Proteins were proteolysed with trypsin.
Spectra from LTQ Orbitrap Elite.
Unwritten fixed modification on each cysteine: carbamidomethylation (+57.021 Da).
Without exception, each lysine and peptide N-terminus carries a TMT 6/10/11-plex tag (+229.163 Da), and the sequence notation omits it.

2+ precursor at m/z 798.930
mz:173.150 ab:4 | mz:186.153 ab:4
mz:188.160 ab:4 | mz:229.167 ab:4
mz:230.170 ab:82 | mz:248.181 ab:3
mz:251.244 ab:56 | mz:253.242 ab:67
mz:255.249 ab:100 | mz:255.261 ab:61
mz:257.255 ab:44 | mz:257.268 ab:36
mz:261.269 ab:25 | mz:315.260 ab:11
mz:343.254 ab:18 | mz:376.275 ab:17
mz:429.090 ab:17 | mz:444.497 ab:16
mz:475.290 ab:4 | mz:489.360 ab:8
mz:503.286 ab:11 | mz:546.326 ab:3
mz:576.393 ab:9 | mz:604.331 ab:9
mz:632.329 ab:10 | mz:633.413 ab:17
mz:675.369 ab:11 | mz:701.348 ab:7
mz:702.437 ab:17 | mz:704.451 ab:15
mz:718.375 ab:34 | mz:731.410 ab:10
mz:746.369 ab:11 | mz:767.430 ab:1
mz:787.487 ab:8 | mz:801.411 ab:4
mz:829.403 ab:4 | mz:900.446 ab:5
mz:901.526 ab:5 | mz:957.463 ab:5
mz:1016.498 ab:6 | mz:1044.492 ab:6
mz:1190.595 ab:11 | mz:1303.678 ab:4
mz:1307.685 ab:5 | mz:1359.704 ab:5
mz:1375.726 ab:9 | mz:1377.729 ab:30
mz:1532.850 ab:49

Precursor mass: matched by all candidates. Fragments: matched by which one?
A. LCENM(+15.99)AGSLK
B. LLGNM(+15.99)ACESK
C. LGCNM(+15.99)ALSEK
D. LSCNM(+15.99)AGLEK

Pick A, LCENM(+15.99)AGSLK. b and y ions matched in the spectrum: 9 for A, 2 for B, 2 for C and 2 for D.

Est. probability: 99%
Peak labels: 230.170 = cleaved tag, 315.260 = a(1)+, 343.254 = b(1)+, 376.275 = y(1)+, 475.290 = a(2)+, 489.360 = y(2)+, 503.286 = b(2)+, 576.393 = y(3)+, 604.331 = a(3)+, 632.329 = b(3)+, 633.413 = y(4)+, 704.451 = y(5)+, 718.375 = a(4)+, 746.369 = b(4)+, 787.487 = y(6)-CH4SO+, 829.403 = b(5)-CH4SO+, 900.446 = b(6)-CH4SO+, 901.526 = y(7)-CH4SO+, 957.463 = b(7)-CH4SO+, 1044.492 = b(8)-CH4SO+